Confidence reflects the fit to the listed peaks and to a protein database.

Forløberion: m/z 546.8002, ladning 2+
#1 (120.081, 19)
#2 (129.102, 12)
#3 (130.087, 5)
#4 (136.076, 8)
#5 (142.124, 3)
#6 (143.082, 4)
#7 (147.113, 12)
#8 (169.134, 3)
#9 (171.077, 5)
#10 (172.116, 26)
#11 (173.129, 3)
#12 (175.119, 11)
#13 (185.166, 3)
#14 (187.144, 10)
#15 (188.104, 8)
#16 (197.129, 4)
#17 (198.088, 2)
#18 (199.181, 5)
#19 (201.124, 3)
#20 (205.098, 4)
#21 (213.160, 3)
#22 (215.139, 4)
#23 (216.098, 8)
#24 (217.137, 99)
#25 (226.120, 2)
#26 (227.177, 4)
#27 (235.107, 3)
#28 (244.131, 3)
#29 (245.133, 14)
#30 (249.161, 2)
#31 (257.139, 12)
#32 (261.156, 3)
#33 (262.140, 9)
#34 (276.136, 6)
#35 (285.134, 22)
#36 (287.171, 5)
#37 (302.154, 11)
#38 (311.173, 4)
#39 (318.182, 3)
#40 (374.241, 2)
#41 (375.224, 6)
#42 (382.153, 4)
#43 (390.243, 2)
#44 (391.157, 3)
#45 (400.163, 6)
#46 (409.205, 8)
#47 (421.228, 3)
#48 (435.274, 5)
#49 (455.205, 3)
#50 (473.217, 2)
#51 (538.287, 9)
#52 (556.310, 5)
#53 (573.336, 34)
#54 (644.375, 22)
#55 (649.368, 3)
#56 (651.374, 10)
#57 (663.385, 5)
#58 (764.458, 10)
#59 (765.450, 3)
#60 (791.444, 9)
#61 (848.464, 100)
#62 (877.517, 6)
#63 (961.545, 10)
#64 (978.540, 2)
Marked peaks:
  848.464 y8
  217.137 a2
  573.336 y5
  644.375 y6
  120.081 imm(F)
  245.133 b2
  302.154 b3
  175.119 y1
  961.545 y9
  187.144 int LT-CO
  791.444 y7
  538.287 parent-NH3++
  276.136 int GFA
  287.171 y5++
  556.310 y5-NH3
  215.139 int LT
  197.129 int LT-H2O
  205.098 int GF
  318.182 int IGF
Peptide call: MIGFAPLTSR, probability 0.99
Modified residues: none | Chemical formula: C49H81N13O13S | Calculated mass: 1091.5798 Da | Mass error: +5.6 ppm | Bond coverage: 6 of 9 | Residues whose order the peaks leave open: P6-S9

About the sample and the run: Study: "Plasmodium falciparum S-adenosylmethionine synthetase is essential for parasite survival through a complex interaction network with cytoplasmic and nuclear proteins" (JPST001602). Conditions of this sample: organism: Plasmodium falciparum; strain: NF54; extract: streptavidin pull-down of biotinylated proteins; method: nanoLC-MS/MS Orbitrap Exploris 480 DDA positive mode. Digest: trypsin. Acquired with HCD fragmentation.